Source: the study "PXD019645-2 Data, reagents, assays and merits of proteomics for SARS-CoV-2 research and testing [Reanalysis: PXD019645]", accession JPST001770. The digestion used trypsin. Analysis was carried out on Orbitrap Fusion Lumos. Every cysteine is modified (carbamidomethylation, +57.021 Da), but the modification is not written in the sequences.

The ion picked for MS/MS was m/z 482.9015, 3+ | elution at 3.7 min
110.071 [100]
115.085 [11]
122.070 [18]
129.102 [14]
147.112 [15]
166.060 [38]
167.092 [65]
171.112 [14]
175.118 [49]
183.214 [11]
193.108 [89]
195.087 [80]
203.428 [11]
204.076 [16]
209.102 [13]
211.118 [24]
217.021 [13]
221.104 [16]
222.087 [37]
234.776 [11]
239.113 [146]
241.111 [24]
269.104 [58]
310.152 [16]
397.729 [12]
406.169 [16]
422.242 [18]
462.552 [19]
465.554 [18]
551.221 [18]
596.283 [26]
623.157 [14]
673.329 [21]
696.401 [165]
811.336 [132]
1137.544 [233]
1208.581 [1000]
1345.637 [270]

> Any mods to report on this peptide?
No, none to report.

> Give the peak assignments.
imm. H	110.071
internal GL	171.112
y1+	175.118
internal HA	209.102
a2+	211.118
b2-H2O+	221.104
b2+	239.113
b3+	310.152
y6++	406.169
y4+	551.221
y10-NH3++	596.283
y11++	673.329
y6+	811.336
y9+	1137.544
y10+	1208.581
y11+	1345.637

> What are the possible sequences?
THAGLRPYSCER
Estimated confidence: very high
Other candidates: none close

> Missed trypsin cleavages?
No, none.

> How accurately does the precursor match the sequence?
Theoretical m/z 482.9017; mass error -0.5 ppm.